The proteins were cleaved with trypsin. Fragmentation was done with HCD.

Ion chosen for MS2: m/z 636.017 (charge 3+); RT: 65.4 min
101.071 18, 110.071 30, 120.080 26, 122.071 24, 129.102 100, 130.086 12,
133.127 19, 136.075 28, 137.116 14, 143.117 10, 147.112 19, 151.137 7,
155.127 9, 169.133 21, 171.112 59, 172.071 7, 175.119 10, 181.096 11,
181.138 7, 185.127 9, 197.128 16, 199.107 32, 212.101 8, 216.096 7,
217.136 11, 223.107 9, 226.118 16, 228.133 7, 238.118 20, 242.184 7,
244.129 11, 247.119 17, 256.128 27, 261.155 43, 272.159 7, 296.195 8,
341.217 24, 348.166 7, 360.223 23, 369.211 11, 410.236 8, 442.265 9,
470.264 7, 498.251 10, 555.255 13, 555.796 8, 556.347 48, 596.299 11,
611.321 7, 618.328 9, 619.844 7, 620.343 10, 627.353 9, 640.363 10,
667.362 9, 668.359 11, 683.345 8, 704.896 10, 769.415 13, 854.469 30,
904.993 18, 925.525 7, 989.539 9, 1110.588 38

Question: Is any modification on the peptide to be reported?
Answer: No modifications to list.

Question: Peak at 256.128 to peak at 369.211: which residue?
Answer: The peaks are 113.083 apart, matching leucine or isoleucine (L/I) with residue mass 113.084.

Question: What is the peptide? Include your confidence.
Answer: PTGIEGLKPNNTQPVVNK (0.99)

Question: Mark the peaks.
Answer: 147.112 y1, 261.155 y2, 360.223 y3, 556.347 y5, 1110.588 y10, 555.796 y10++, 619.844 y11++, 704.896 y13++, 769.415 y14++, 854.469 y16++, 904.993 y17++, 199.107 b2, 256.128 b3, 369.211 b4, 498.251 b5, 668.359 b7, 129.102 y1-H2O, 130.086 y1-NH3, 244.129 y2-NH3, 442.265 y4-NH3, 181.096 b2-H2O, 238.118 b3-H2O, 989.539 b10-H2O, 171.112 a2, 228.133 a3, 341.217 a4, 640.363 a7, 169.133 int PV-CO, 197.128 int PV, 212.101 int PN, 216.096 int NT, 226.118 int QP, 242.184 int LK, 272.159 int TGI, 296.195 int PVV, 410.236 int PVVN, 101.071 Q immonium, 620.343 y11++ isotope

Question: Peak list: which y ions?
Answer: y1, y2, y3, y5, y10, y11, y13, y14, y16 and y17.

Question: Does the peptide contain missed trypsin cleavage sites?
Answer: There are none.

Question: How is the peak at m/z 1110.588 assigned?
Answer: m/z 1110.588 corresponds to y10, i.e. the last 10 residues (PNNTQPVVNK), charge 1+.

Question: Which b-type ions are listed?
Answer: b2, b3, b4, b5 and b7.